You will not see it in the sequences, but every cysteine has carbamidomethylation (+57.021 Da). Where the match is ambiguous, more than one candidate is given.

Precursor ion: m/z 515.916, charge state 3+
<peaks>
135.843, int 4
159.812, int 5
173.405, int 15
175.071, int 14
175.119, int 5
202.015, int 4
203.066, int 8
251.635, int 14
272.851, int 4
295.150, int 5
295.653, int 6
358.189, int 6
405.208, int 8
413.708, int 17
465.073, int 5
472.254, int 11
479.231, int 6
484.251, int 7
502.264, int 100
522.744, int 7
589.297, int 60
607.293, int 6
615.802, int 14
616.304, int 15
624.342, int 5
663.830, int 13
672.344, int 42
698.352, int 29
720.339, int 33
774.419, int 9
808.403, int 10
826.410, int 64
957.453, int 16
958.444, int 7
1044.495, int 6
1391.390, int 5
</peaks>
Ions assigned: {"502.264": "y4", "826.410": "b7", "589.297": "y5", "672.344": "y11^2", "720.339": "y6", "698.352": "b6", "413.708": "b7^2", "957.453": "b8", "616.304": "y10^2+i", "175.071": "a2", "615.802": "y10^2", "251.635": "y4^2", "663.830": "y11-NH3^2", "472.254": "b4", "808.403": "b7-H2O", "203.066": "b2", "405.208": "y3", "522.744": "b9^2", "484.251": "y4-H2O", "479.231": "b8^2", "607.293": "y10-NH3^2", "1044.495": "b9", "295.150": "y5^2", "175.119": "y1"}
Match: DSLRPEQMSPTER
Certainty: confident
Mods: none | Share of listed intensity explained: 87% | Backbone bonds with an ion: 9 of 12 | Measured neutral mass: 1544.726 Da

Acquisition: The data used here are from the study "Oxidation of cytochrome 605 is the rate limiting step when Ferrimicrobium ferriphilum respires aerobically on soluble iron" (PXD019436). Species sampled: Ferrimicrobium acidiphilum DSM 19497. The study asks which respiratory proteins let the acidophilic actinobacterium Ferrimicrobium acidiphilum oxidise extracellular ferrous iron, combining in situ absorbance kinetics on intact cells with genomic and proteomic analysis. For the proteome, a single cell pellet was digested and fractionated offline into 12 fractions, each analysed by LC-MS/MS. Experimental condition: strain: DSM 19497; material: cells. For digestion, trypsin was used. Recorded with HCD fragmentation (instrument: Orbitrap Fusion).